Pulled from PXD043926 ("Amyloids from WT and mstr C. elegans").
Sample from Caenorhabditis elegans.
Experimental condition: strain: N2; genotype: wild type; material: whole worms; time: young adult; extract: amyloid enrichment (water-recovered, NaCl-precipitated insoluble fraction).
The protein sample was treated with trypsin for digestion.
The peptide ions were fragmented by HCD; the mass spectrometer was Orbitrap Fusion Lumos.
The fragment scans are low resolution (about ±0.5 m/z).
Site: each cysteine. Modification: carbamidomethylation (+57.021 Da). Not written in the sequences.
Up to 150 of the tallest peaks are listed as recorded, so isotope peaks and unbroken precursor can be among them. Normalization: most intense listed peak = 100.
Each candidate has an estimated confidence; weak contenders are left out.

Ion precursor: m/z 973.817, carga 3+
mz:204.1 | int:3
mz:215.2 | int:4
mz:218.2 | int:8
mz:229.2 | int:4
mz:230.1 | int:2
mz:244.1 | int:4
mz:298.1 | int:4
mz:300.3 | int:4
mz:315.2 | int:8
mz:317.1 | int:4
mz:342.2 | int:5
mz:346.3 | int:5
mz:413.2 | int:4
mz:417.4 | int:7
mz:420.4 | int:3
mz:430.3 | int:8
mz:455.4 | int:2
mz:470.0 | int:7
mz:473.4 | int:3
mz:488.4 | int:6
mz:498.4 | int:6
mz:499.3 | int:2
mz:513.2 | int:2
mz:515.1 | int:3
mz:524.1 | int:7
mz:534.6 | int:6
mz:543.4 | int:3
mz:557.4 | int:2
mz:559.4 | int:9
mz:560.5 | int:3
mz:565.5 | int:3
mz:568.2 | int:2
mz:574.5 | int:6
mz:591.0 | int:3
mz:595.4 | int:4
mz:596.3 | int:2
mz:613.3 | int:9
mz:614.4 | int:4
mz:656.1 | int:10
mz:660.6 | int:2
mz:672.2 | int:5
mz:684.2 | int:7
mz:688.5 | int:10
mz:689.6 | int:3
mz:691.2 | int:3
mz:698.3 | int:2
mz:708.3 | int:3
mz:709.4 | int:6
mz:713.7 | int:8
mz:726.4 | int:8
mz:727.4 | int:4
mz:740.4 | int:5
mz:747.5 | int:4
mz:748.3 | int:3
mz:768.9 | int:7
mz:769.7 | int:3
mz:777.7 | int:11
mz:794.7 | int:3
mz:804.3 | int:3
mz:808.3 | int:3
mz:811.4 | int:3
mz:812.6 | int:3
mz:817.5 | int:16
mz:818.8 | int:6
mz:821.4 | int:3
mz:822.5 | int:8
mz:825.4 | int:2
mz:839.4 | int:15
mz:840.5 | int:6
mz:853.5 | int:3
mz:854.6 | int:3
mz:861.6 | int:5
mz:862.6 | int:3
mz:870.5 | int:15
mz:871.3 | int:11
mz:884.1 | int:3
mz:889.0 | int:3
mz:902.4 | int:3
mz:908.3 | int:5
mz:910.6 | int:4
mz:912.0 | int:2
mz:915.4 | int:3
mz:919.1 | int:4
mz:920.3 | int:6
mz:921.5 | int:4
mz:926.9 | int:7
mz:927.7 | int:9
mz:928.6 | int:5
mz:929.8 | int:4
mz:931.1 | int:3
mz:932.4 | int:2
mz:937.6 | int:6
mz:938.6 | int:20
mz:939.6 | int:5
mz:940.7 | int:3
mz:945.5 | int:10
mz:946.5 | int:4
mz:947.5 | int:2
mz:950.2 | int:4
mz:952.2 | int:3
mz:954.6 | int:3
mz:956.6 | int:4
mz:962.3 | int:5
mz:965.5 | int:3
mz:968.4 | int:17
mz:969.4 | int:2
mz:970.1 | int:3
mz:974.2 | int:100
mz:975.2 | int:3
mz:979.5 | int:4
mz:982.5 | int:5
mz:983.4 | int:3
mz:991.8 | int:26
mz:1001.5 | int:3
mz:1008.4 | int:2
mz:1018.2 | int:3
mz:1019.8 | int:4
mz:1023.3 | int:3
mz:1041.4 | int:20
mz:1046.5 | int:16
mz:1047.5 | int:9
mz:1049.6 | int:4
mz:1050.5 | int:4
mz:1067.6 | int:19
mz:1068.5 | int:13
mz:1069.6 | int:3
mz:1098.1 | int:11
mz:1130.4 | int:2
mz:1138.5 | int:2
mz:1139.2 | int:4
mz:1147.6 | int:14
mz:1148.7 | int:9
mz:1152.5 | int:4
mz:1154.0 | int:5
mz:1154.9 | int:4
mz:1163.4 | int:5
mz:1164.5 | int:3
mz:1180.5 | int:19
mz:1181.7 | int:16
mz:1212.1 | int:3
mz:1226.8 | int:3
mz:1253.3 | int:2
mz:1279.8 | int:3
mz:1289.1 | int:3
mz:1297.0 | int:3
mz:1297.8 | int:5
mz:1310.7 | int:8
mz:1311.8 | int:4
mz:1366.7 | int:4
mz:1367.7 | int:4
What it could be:
1) (pyro)-QSKGNDLLVEIWQDYTTQEEAAAKAK	99%
Modifications: cyclisation to pyroglutamate on the N-terminus
Backbone bonds with an ion: 20 of 25
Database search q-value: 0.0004
Source protein: Myosin-4 (unc-54, P02566)
Location: 611-636
Organism: Caenorhabditis elegans
Order not shown by the fragments: Q1-N5, A25-K26
Peak labels: y(2) at 218.2, y(3) at 346.3, y(4) at 417.4, y(5) at 488.4, y(6) at 559.4, y(7) at 688.5, y(8) at 817.5, y(9) at 945.5, y(10) at 1046.5, y(11) at 1147.6, y(12) at 1310.7, y(12)++ at 656.1, y(13)++ at 713.7, y(14)++ at 777.7, y(15)++ at 870.5, y(16)++ at 926.9, y(17)++ at 991.8, y(18)++ at 1041.4, b(5) at 498.4, b(6) at 613.3, b(7) at 726.4, b(8) at 839.4, b(8)++ at 420.4, b(9) at 938.6, b(10) at 1067.6, b(11) at 1180.5, b(12) at 1366.7, b(16)++ at 937.6, b(10)-H2O at 1049.6, b(5) isotope at 499.3, y(6) isotope at 560.5, b(6) isotope at 614.4, y(7) isotope at 689.6, b(7) isotope at 727.4, b(8) isotope at 840.5, b(9) isotope at 939.6, y(9) isotope at 946.5, y(10) isotope at 1047.5, b(10) isotope at 1068.5, y(11) isotope at 1148.7, b(11) isotope at 1181.7, y(12) isotope at 1311.8, b(12) isotope at 1367.7